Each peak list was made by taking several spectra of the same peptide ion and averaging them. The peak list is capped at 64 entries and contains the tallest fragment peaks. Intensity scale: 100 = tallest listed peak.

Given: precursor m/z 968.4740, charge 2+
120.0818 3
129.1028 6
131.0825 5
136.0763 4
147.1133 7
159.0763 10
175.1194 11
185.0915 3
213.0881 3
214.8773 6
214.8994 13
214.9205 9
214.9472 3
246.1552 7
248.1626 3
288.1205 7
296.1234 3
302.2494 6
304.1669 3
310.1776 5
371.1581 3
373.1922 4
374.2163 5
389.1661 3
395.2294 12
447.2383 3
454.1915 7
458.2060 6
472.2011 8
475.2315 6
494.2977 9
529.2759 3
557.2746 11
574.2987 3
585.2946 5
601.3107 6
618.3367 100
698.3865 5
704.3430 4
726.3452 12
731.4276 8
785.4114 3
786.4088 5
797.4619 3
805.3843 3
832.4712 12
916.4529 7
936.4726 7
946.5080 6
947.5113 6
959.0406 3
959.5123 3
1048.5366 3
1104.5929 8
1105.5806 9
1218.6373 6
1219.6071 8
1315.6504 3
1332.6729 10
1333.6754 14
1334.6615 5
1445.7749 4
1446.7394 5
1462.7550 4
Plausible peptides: {"SAETTLNNGTN(deam)TIPFQAR": "about even", "SAETTLNN(deam)GTNTIPFQAR": "about even", "SAETTLN(deam)NGTNTIPFQAR": "less likely"}
Assigned peaks for the leading candidate: 120.08 immonium F; 131.08 a(2); 159.08 b(2); 175.12 y(1); 246.16 y(2); 288.12 b(3); 371.16 b(4)-H2O; 373.19 internal PFQ; 374.22 y(3); 389.17 b(4); 472.20 b(5)-H2O; 585.29 b(6)-H2O; 601.31 y(5)-NH3; 618.34 y(5); 731.43 y(6); 832.47 y(7); 916.45 y(17)-NH3^2; 947.51 y(8); 1048.54 y(9); 1105.58 y(10); 1219.61 y(11); 1315.65 y(12)-H2O; 1333.68 y(12); 1334.66 y(12)+i; 1446.74 y(13)

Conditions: This sample is of Escherichia coli origin. The fragments were produced by HCD.